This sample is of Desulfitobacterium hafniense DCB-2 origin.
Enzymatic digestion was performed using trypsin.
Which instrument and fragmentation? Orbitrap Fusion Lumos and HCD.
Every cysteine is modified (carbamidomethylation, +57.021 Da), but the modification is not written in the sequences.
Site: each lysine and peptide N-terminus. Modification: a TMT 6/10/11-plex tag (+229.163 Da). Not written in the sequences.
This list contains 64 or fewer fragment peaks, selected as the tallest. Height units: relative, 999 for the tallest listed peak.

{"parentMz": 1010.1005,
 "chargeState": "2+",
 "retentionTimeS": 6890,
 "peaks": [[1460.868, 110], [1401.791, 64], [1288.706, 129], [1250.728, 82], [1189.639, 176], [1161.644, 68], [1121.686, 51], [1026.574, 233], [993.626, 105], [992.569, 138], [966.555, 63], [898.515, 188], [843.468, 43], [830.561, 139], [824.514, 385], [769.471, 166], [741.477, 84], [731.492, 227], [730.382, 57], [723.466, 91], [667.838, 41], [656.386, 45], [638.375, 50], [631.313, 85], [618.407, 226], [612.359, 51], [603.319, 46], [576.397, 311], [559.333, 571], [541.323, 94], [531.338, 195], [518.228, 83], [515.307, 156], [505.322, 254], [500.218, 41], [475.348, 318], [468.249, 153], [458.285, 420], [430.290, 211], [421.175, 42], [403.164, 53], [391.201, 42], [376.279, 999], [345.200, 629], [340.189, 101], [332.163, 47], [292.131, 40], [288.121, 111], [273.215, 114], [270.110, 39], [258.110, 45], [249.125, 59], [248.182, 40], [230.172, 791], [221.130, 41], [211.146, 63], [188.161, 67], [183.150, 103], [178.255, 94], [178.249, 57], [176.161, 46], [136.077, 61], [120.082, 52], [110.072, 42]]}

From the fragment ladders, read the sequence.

Since the precursor at m/z 1010.1005 has charge 2+, its neutral mass is 2018.186 Da.

y-ion ladder, read starting at the C-terminus, from H2O plus a proton (19.018):
y1 376.279: +357.261 = K(+229.16)
y2 505.322: +129.043 = E
y3 618.407: +113.085 = L/I
y4 731.492: +113.085 = L/I
y5 830.561: +99.069 = V
y6 993.626: +163.065 = Y
y7 1121.686: +128.060 = Q
y8 1250.728: +129.042 = E
y10 1460.868: +210.140 = possibly L/I + P
Spacing between the final y ion and MH+: 558.33 = a gap that this step does not resolve

b series, N-terminal residue first, counted from a proton (1.007):
b1 345.200: +344.193 = D with the terminal +229.16
b2 458.285: +113.085 = L/I
b3 559.333: +101.048 = T
b4 656.386: +97.053 = P
b5 769.471: +113.085 = L/I
b6 898.515: +129.044 = E
b7 1026.574: +128.059 = Q
b8 1189.639: +163.065 = Y
b9 1288.706: +99.067 = V
b10 1401.791: +113.085 = L/I
Spacing between the final b ion and MH+ minus water: 599.39 = a gap that this step does not resolve

The peptide DLTPIEQYVLIEK is the match, with a theoretical mass of 2018.171 Da. Telling L from I takes more than these masses.

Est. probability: 0.99
Fragment assignments: 136.077 [Y immonium], 183.150 [int(PI-CO)], 211.146 [int(PI)], 230.172 [cleaved tag], 258.110 [int(EQ)], 292.131 [int(QY)], 340.189 [int(PIE)], 345.200 [b1], 376.279 [y1], 391.201 [int(QYV)], 403.164 [int(EQY-H2O)], 421.175 [int(EQY)], 430.290 [a2], 458.285 [b2], 468.249 [int(PIEQ)], 505.322 [y2], 531.338 [a3], 541.323 [b3-H2O], 559.333 [b3], 618.407 [y3], 631.313 [int(PIEQY)], 638.375 [b4-H2O], 656.386 [b4], 730.382 [int(PIEQYV)], 731.492 [y4], 741.477 [a5], 769.471 [b5], 830.561 [y5], 898.515 [b6], 993.626 [y6], 1026.574 [b7], 1121.686 [y7], 1161.644 [a8], 1189.639 [b8], 1250.728 [y8], 1288.706 [b9], 1401.791 [b10], 1460.868 [y10]